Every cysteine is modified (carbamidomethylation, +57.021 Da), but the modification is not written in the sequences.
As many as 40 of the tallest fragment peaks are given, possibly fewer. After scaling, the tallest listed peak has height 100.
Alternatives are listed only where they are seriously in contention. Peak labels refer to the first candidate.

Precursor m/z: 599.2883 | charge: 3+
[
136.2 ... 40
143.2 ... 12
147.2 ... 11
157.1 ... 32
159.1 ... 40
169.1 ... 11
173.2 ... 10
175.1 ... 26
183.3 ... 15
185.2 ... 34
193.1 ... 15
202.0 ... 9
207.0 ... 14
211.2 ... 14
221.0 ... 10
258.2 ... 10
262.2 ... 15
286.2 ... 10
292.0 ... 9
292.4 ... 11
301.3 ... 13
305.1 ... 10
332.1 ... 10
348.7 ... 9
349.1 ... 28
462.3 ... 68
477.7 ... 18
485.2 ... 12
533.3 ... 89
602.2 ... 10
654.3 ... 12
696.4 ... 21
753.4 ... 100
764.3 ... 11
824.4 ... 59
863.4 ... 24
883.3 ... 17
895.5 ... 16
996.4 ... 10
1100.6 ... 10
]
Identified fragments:
175.1	y1 +R
262.2	y2 +S
349.1	y3 +S
462.3	y4 +L
533.3	y5 +A
696.4	y6 +Y
348.7	y6++
753.4	y7 +G
824.4	y8 +A
895.5	y9 +A
996.4	y10 +T
185.2	b2 +IA
485.2	b4 +WN
1100.6	b11
332.1	y3-NH3
654.3	b6-NH3
157.1	a2 or y1-H2O
136.2	Y immonium
159.1	W immonium
Peptide call: IAWNDAETAAGYALSSR - 99%
Mods: none | Chemical formula: C78H118N22O27 | Theoretical neutral mass: 1794.8537 Da | Mass error: -5.9 ppm | Explained intensity: 70% | Organism: Prymnesium parvum | Precursor neutral mass: 1794.843 Da | Residues the ladder does not order: I1-A2, W3-N4, D5-E7

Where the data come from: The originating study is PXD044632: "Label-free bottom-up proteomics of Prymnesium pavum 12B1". The sample comes from Prymnesium parvum. Recorded for this sample: strain: 12B1; material: lyophilized cell pellet; extract: tryptic peptides (urea/SDS lysate). Enzymatic digestion was performed using trypsin. The measurements used Orbitrap Fusion as the mass spectrometer and HCD for fragmentation. Fragment masses are of low resolution, good to about 0.5 m/z.